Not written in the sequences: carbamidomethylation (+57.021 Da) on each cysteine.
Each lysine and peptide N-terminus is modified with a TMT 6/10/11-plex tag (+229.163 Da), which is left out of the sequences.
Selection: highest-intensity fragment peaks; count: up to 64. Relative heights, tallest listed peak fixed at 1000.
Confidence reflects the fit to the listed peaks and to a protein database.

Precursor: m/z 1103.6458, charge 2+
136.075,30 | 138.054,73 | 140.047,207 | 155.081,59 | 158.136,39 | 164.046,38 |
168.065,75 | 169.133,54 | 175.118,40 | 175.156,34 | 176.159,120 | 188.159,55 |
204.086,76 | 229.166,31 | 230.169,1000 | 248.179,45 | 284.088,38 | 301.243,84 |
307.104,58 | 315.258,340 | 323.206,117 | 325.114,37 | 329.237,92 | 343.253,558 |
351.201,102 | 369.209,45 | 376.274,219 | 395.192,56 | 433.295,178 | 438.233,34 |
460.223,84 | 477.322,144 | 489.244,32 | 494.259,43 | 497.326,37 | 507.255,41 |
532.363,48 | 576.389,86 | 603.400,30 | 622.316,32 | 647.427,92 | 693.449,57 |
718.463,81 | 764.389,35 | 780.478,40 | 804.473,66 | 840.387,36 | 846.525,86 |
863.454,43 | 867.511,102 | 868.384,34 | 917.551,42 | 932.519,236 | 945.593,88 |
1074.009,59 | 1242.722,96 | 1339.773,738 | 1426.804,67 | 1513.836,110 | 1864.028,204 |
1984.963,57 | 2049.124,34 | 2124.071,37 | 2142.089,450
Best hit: IPGPVSSPPAEVQAAVTK [confident, 99%]
PTMs: only the fixed ones | Chemical formula: C94[13C]8H170N22[15N]2O29 | Monoisotopic mass: 2205.2775 Da | Error: -0.2 ppm | Share of listed intensity explained: 64% | Bond coverage: 13 of 17 | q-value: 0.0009 | Species: Nematostella vectensis | Neutral mass: 2205.277 Da | Specificity: one end was not made by the enzyme | Residues the ladder does not order: P2-G3, P4-V5, P9-E11
Peak assignments:
376.274 y1
477.322 y2
576.389 y3
647.427 y4
718.463 y5
846.525 y6
945.593 y7
1242.722 y10
1339.773 y11
1426.804 y12
1513.836 y13
1864.028 y17
932.519 y17(2+)
343.253 b1
497.326 b3
693.449 b5
780.478 b6
867.511 b7
315.258 a1
155.081 PG internal
351.201 PGPV internal
395.192 PPAE internal
438.233 PGPVS internal
494.259 PPAEV internal
622.316 PPAEVQ internal
230.169 intact tag

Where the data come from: Source organism: Nematostella vectensis. Peptides were generated by digestion with trypsin. Tandem mass spectra were obtained on Q Exactive.